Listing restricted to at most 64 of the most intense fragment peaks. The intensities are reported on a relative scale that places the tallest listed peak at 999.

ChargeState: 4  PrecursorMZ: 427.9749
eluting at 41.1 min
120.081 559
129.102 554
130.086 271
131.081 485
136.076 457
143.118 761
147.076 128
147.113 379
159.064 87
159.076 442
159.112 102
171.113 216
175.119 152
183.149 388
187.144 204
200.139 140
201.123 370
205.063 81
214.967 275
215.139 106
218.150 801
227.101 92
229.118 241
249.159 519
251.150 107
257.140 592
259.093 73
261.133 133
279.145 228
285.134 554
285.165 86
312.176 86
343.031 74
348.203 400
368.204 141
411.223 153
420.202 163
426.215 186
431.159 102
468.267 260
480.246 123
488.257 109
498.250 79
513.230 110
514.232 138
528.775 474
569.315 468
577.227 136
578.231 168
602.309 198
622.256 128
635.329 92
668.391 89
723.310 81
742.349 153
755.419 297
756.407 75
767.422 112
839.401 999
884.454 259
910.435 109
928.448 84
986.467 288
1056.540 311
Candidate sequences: {"GTPIHFPGGRPTSADAK": "fairly confident"}
Modifications: none
Chemical formula: C75H117N23O23
Calculated monoisotopic mass: 1707.8693 Da
Precursor error: +0.7 ppm
Backbone bonds with an ion: 6 of 16
Protein: Retinal guanylyl cyclase 2 (Gucy2f, Q5SDA5)
Assigned peaks:
120.081  immonium F
129.102  y1-H2O
130.086  y1-NH3
131.081  a2
147.113  y1
159.076  b2
200.139  y2-H2O
201.123  y2-NH3
218.150  y2
348.203  internal PIH
368.204  internal PGGR
480.246  y10²⁺
488.257  b5-H2O
528.775  y11²⁺
602.309  y12²⁺
635.329  b6-H2O
884.454  y9-H2O
1056.540  y11

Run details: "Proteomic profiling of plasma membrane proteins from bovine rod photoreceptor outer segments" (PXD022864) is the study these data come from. The study's record names Bos taurus and Mus musculus. Sample conditions: material: retina serial section; section number: 2. Enzyme used for proteolysis: trypsin. Peptides were fragmented with HCD and the spectra were recorded on Q Exactive HF.